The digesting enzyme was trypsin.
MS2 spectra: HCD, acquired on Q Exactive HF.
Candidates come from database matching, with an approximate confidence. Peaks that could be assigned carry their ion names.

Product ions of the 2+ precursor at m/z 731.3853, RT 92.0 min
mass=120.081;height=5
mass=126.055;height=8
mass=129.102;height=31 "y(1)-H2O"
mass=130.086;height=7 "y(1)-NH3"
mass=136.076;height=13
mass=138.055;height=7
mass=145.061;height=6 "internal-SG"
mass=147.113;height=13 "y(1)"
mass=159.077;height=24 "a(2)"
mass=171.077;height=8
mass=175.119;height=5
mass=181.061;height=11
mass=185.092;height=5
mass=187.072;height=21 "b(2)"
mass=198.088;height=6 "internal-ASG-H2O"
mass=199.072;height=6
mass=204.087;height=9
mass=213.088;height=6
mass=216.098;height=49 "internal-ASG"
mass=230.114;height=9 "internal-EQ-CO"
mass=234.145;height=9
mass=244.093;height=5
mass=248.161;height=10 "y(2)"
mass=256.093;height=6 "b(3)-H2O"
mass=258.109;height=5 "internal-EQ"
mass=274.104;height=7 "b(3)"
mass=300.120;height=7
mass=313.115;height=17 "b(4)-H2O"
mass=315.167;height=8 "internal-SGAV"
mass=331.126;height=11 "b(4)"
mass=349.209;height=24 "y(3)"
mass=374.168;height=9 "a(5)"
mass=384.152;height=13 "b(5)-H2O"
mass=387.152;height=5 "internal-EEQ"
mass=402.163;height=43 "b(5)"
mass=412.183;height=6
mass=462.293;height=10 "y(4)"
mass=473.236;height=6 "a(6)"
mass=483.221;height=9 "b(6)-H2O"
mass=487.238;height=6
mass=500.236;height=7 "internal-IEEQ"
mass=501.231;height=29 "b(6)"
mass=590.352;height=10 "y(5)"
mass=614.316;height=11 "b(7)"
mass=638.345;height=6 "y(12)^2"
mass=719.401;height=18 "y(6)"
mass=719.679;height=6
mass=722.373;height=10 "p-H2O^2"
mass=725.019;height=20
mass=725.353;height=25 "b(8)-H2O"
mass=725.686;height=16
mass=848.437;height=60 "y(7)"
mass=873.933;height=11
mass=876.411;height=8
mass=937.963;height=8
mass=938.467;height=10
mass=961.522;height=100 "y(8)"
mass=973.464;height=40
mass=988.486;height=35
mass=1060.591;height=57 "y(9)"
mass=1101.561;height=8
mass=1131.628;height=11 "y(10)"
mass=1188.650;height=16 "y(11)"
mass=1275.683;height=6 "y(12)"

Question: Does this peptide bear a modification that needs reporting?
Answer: No, nothing to report.

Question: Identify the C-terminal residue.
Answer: The residue is lysine (K).

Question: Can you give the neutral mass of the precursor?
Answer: The m/z less the proton mass (1.00728), all multiplied by 2, is 1460.756 Da.

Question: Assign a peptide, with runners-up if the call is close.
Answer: {"DASGAVIEEQITTK": "99%"}